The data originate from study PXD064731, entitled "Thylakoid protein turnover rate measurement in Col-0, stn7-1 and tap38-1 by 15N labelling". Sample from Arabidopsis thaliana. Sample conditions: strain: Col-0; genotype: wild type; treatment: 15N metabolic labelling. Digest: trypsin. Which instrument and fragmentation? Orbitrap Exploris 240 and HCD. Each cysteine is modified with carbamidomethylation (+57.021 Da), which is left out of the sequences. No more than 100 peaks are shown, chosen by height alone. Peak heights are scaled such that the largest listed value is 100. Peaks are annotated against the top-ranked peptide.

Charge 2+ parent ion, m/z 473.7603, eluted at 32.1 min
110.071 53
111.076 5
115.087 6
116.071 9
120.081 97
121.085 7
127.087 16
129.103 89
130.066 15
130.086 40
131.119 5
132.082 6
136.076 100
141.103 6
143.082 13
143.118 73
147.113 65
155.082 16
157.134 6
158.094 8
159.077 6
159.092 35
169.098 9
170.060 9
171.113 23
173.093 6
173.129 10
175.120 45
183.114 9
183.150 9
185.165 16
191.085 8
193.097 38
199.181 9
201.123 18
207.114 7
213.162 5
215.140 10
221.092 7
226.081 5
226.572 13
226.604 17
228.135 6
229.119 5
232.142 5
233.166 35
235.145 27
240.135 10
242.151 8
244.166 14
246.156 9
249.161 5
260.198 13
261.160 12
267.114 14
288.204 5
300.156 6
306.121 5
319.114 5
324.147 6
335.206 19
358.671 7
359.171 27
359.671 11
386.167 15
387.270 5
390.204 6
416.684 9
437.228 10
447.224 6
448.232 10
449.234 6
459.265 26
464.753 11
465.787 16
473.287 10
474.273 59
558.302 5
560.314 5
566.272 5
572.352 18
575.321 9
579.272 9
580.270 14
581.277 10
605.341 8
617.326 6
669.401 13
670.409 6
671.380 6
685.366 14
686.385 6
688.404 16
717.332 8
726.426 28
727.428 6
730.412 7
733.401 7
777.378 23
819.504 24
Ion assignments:
ion	m/z
y_1 +R	175.12
y_2 +L	288.20
y_4 +GN	459.27
y_5 +L	572.35
y_6 +P	669.40
y_6++	335.21
y_7 +G	726.43
b_2 +GY	221.09
y_1-NH3	158.09
a_2	193.10
p-H2O++	464.75
immonium Y	136.08
y_6 isotope	670.41
y_7 isotope	727.43
Match: GYGPLGNLR
Conf.: 99%
Lower-ranked matches: none close
Mods: none; Chemical formula: C42H67N13O12; Monoisotopic mass: 945.5032 Da; Error: +3.0 ppm; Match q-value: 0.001; Observed mass: 945.506 Da; Residues the ladder does not order: G1-Y2, G6-N7